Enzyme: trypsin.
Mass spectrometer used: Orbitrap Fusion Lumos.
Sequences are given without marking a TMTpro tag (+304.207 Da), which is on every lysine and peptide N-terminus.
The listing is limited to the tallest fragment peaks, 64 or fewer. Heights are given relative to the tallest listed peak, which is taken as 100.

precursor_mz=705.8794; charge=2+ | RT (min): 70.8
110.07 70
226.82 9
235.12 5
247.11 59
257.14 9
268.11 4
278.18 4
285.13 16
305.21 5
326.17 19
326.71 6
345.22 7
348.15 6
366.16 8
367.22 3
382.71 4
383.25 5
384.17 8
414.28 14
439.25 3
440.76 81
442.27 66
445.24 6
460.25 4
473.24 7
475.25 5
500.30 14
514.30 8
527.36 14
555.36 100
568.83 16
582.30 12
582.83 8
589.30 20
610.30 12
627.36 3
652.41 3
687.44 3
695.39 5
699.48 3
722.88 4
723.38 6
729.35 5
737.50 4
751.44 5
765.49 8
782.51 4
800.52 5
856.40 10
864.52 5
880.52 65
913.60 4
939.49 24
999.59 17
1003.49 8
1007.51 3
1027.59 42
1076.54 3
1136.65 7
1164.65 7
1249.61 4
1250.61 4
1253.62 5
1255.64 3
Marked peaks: 110.07 imm. H, 235.12 internal-HP, 247.11 y2, 257.14 internal-FH-CO, 285.13 internal-FH, 305.21 whole tag, 326.17 internal-PLD, 366.16 y3-H2O, 383.25 b4++, 384.17 y3, 414.28 a1, 439.25 internal-LPLD, 440.76 b5++, 442.27 b1, 473.24 internal-PLDF, 514.30 b6++, 527.36 a2, 555.36 b2, 582.83 b7++, 610.30 internal-PLDFH, 652.41 b3, 737.50 a4, 765.49 b4, 856.40 y7, 880.52 b5, 999.59 a6, 1027.59 b6, 1136.65 a7, 1164.65 b7
Matches:
1. HLPLDFHPM - confident, 99%
PTMs: only the fixed ones
Molecular formula: C60[13C]7H100N14[15N]2O15S
Theoretical neutral mass: 1409.7450 Da
Error: -0.6 ppm
Matched intensity: 75%
Cleavages seen: 7 of 8
Taxon: Bdellovibrio bacteriovorus
Neutral mass: 1409.744 Da